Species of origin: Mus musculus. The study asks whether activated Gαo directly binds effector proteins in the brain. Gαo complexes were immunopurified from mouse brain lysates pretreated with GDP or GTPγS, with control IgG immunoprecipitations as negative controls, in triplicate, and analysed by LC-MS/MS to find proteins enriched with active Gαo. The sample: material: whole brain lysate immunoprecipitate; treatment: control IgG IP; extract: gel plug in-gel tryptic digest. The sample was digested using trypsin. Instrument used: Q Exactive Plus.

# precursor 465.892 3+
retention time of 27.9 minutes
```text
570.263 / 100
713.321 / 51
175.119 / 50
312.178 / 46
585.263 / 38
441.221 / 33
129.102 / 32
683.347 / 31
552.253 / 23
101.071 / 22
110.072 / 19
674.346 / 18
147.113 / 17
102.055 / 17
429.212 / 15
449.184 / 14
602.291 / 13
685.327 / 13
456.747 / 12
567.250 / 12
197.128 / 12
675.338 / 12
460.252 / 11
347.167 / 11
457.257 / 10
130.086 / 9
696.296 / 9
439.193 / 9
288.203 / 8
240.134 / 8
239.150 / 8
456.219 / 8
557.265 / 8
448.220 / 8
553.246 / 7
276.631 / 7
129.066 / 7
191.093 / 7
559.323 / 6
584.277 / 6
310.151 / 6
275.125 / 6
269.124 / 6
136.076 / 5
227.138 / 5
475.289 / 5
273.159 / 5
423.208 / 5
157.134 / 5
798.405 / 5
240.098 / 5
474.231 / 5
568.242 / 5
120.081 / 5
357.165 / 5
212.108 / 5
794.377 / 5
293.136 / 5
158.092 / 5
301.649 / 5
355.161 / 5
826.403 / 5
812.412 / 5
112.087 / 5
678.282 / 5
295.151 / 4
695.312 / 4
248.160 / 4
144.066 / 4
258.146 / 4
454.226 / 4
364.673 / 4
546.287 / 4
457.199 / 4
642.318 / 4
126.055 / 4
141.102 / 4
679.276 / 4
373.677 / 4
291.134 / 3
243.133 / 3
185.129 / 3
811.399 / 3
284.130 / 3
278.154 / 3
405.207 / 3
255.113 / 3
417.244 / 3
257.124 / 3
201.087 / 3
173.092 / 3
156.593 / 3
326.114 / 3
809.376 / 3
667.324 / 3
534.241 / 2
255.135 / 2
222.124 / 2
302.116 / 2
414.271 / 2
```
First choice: [Acetyl]-EREQQIEEHR
Chance of being right: 85%
Modified residues: acetylation on the N-terminus
Formula: C56H90N20O22
Calculated monoisotopic mass: 1394.6539 Da
Explained intensity: 59%
Protein: Drebrin (Dbn1, Q9QXS6)
Neutral mass: 1394.654 Da
Assignments: 101.071 is immonium Q; 102.055 is immonium E; 110.072 is immonium H; 112.087 is immonium R-NH3; 144.066 is a1; 156.593 is y2 2+; 158.092 is y1-NH3; 175.119 is y1; 212.108 is y3-H2O 2+; 243.133 is int. IE; 257.124 is int. QQ; 276.631 is y4-H2O 2+; 284.130 is b4-H2O 2+; 293.136 is b4 2+; 295.151 is y2-NH3; 310.151 is b2-H2O; 312.178 is y2; 357.165 is b5 2+; 423.208 is y3-H2O; 429.212 is a3; 439.193 is b3-H2O; 441.221 is y3; 534.241 is b8-NH3 2+; 552.253 is y4-H2O; 557.265 is a4; 567.250 is b4-H2O; 570.263 is y4; 585.263 is b4; 683.347 is y5; 685.327 is a5; 695.312 is b5-H2O; 696.296 is b5-NH3; 713.321 is b5; 794.377 is y6-NH3; 798.405 is a6; 809.376 is b6-NH3; 811.399 is y6; 826.403 is b6